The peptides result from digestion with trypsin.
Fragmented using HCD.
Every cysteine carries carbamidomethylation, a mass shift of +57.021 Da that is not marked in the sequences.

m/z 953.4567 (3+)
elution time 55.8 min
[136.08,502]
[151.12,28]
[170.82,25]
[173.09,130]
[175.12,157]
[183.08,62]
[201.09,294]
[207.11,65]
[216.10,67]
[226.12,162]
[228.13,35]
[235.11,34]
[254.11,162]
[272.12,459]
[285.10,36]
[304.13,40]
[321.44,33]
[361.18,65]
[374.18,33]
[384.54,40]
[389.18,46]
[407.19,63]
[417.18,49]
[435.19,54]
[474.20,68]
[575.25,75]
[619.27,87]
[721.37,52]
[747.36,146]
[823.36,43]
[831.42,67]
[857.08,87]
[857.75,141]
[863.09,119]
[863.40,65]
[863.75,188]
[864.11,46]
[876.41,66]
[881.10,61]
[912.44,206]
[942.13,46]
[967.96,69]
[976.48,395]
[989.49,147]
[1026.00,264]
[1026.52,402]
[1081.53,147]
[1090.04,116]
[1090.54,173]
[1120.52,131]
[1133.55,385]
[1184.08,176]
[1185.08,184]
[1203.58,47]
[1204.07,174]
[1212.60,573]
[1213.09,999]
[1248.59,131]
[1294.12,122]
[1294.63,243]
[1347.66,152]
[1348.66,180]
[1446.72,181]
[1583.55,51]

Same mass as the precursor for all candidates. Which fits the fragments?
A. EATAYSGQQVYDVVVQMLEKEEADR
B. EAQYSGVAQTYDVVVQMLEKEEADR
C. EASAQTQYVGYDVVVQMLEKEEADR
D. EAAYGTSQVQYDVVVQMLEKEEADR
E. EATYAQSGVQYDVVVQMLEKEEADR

Option D: EAAYGTSQVQYDVVVQMLEKEEADR. The b and y ion matches total 16 for A, 15 for B, 14 for C, 23 for D and 16 for E.

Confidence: 99%
Peak assignments: 136.08 -> imm Y, 173.09 -> a2+, 175.12 -> y1+, 183.08 -> b2-H2O+, 201.09 -> b2+, 207.11 -> internal AY-CO, 216.10 -> internal SQ, 228.13 -> internal QV, 235.11 -> internal AY, 254.11 -> b3-H2O+, 272.12 -> b3+, 361.18 -> y3+, 374.18 -> y6++, 407.19 -> a4+, 417.18 -> b4-H2O+, 435.19 -> b4+, 474.20 -> b5-H2O+, 575.25 -> b6-H2O+, 619.27 -> y5+, 747.36 -> y6+, 863.09 -> y22+++, 876.41 -> y7+, 912.44 -> y15++, 967.96 -> y16-NH3++, 976.48 -> y16++, 989.49 -> y8+, 1026.00 -> y17++, 1081.53 -> y18-NH3++, 1090.04 -> y18++, 1090.54 -> y18++ isotope, 1120.52 -> y9+, 1133.55 -> y19++, 1184.08 -> y20++, 1185.08 -> b21++, 1203.58 -> y21-H2O++, 1204.07 -> y21-NH3++, 1212.60 -> y21++, 1248.59 -> y10+, 1294.12 -> y22++, 1294.63 -> y22++ isotope, 1347.66 -> y11+, 1348.66 -> y11+ isotope, 1446.72 -> y12+